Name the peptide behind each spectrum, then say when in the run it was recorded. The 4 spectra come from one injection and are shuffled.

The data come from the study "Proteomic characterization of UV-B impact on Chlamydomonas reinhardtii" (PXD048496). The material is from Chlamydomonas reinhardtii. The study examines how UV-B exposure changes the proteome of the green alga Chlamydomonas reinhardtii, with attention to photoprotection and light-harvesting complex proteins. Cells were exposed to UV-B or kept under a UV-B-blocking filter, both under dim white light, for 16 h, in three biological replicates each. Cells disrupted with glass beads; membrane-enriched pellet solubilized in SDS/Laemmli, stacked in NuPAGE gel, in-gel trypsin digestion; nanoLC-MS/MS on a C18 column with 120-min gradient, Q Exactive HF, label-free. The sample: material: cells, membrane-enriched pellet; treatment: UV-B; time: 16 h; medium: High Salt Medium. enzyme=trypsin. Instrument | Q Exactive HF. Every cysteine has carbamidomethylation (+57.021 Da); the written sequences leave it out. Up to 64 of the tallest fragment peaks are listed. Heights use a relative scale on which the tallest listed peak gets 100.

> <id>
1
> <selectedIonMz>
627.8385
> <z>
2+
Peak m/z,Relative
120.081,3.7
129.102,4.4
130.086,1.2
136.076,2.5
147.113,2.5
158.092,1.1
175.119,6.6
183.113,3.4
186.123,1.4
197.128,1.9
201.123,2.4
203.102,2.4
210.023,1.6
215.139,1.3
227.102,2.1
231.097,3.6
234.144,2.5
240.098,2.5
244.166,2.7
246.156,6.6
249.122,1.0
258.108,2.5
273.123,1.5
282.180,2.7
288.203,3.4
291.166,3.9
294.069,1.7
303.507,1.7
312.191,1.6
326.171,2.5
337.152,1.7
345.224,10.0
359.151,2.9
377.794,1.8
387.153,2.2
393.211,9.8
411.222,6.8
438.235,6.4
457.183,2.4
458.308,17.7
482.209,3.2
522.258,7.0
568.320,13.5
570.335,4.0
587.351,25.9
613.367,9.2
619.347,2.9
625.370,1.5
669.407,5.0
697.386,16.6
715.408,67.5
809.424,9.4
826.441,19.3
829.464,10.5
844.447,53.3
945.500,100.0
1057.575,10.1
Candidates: {"[-17.0265]-QVVTEQELVAR": 0.99}
Peak assignments: y_8 (945.500), y_6 (715.408), y_7 (844.447), y_5 (587.351), y_7-H2O (826.441), y_4 (458.308), y_3 (345.224), b_4-H2O (393.211), b_5-H2O (522.258), b_4 (411.222), y_2 (246.156), y_1 (175.119), internal TE (231.097), a_2 (183.113), a_3 (282.180), internal EQ (258.108), internal EQ-H2O (240.098), internal TE-CO (203.102), internal VT (201.123), internal EQE (387.153), y_1-NH3 (158.092)
RT (min): 39.4

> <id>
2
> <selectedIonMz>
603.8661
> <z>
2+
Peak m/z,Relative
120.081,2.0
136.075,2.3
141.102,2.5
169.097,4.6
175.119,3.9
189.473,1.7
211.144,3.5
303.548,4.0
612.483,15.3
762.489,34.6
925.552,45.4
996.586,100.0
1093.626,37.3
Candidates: {"IPAYTLLFIR": 0.99}
Peak assignments: y_8 (996.586), y_7 (925.552), y_9 (1093.626), y_6 (762.489), internal PA (169.097), y_1 (175.119), b_2 (211.144), internal PA-CO (141.102), immonium Y (136.075), immonium F (120.081)
RT (min): 85.9

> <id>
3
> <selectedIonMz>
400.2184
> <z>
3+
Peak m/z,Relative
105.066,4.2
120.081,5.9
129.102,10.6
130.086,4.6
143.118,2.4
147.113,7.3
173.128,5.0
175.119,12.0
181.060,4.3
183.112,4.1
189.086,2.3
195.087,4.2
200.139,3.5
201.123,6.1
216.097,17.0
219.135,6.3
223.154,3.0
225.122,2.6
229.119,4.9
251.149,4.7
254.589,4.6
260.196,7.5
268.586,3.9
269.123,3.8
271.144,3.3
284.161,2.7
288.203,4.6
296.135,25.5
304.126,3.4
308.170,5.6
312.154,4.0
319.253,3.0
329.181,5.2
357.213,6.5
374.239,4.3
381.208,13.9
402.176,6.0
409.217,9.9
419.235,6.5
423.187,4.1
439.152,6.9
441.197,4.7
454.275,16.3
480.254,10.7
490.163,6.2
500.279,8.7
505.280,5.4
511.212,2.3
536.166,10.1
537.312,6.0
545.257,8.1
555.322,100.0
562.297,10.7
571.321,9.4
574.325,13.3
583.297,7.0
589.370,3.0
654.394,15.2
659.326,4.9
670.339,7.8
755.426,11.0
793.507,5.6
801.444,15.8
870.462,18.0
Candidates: {"SQLDTVTGHLK": 0.99}
Peak assignments: y_5 (555.322), internal TGH (296.135), y_8 (870.462), b_2 (216.097), y_4 (454.275), y_6 (654.394), y_1-H2O (129.102), internal TGHL (409.217), b_5 (545.257), y_2 (260.196), y_1 (147.113), y_5-H2O (537.312), internal GHL (308.170), b_3 (329.181), y_1-NH3 (130.086), b_3-NH3 (312.154)
RT (min): 15.6

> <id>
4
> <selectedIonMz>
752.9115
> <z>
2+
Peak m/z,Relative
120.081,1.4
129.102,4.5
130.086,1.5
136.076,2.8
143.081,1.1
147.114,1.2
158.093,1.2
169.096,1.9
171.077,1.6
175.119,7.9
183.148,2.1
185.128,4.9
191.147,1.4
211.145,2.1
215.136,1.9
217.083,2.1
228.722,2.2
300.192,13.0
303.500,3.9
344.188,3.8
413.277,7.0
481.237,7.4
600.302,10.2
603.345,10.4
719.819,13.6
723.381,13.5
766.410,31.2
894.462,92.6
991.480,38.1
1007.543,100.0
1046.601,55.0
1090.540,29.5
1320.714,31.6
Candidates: {"IAANQLQYSLLDR": 0.99}
Peak assignments: y_8 (1007.543), y_7 (894.462), y_6 (766.410), y_5 (603.345), y_1 (175.119), b_5-NH3 (481.237), b_2 (185.128), immonium Y (136.076), y_1-NH3 (158.093), internal AA (143.081)
RT (min): 48.6